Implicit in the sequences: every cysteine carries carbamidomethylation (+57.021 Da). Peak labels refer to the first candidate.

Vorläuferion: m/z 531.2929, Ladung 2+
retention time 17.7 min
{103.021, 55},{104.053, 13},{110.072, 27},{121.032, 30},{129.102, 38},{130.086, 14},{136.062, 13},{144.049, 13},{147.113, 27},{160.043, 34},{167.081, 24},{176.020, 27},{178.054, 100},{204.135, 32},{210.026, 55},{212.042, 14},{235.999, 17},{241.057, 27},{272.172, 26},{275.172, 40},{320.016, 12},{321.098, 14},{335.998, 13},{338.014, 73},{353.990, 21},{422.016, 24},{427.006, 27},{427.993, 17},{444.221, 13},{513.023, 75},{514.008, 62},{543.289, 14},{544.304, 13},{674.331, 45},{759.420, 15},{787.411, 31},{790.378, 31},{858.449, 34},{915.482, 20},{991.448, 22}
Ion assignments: 104.05 imm(M), 129.10 y1-H2O, 130.09 y1-NH3, 147.11 y1, 204.14 y2, 275.17 y3, 444.22 b4, 543.29 b5, 674.33 b6, 759.42 a7, 787.41 b7, 858.45 b8, 915.48 b9
Best hit: RATDVMIAGK (0.99)
Chemical formula: C44H80N14O14S | Theoretical neutral mass: 1060.5699 Da | Matched intensity: 28% | From protein: Adenosylhomocysteinase (AHCY, P23526) | Location: 205-214 | Neutral mass: 1060.571 Da

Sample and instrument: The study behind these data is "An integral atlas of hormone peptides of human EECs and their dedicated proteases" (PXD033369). The material is from Homo sapiens. Sample details: genotype: wild type. Proteins were proteolysed with trypsin. Mass spectrometer used: Orbitrap Exploris 480.